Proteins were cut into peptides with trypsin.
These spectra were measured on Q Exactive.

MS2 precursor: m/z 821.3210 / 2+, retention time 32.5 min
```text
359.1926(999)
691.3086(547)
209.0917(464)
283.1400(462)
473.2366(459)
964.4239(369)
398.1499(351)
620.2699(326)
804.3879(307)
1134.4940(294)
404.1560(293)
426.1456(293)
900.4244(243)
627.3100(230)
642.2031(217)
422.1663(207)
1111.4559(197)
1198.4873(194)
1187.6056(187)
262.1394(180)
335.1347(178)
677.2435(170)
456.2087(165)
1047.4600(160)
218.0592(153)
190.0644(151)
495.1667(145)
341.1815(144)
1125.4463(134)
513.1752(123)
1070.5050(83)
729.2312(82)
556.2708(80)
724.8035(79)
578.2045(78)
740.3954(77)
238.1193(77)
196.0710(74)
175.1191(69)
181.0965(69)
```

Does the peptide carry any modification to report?
The answer is yes: carbamidomethylation on C4, oxidation on M6, carbamidomethylation on C7 and oxidation on M10.

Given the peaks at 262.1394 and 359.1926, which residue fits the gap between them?
They sit 97.0532 apart, and that matches proline (P) (residue mass 97.0528).

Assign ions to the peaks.
262.1394 -> y2 +DK; 359.1926 -> y3 +P; 473.2366 -> y4 +N; 620.2699 -> y5 +M(ox); 691.3086 -> y6 +A; 804.3879 -> y7 +L; 964.4239 -> y8 +C(cam); 1111.4559 -> y9 +M(ox); 1198.4873 -> y10 +S; 341.1815 -> y3-H2O; 456.2087 -> y4-NH3; 556.2708 -> y5-CH4SO; 627.3100 -> y6-CH4SO; 740.3954 -> y7-CH4SO; 900.4244 -> y8-CH4SO; 1047.4600 -> y9-CH4SO; 1134.4940 -> y10-CH4SO; 209.0917 -> b2-H2O; 426.1456 -> b4-H2O; 513.1752 -> b5-H2O; 190.0644 -> int(GC(cam)-CO); 218.0592 -> int(GC(cam))

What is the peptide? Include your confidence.
EPGC(cam)SM(ox)C(cam)LAM(ox)NPDK
Confidence: confident
Other contenders: none in contention

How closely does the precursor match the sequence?
The theoretical m/z is 821.3224, which gives an error of -1.7 ppm.

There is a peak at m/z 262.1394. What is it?
Ion y2 is the peak at m/z 262.1394: the last 2 residues (DK), charge 1+.

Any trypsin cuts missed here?
Missed sites: 0.